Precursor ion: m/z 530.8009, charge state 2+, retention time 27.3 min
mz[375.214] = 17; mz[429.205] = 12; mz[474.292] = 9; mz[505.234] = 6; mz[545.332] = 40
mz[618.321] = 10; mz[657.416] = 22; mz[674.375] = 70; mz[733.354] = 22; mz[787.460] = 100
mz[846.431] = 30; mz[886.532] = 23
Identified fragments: y_4 = 474.292, y_5 +A = 545.332, y_6 +E = 674.375, y_7 +L = 787.460, y_8 +V = 886.532
ID: SSVLEAVEVK, confident
Precursor mass error: +5.7 ppm; Cleavages seen: 5 of 9; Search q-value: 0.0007; Neutral mass: 1059.587 Da

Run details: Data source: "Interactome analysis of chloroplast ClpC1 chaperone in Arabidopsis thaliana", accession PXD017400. In terms of species, the sample is from Arabidopsis thaliana. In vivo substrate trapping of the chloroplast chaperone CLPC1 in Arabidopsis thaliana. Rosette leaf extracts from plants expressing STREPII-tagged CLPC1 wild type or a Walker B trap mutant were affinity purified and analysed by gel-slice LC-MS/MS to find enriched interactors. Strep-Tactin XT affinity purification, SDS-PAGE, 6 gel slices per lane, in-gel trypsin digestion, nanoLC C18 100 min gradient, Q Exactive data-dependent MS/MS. The sample: material: rosette leaf, StrepTactin affinity eluate. enzyme=trypsin. Instrument of acquisition: Q Exactive.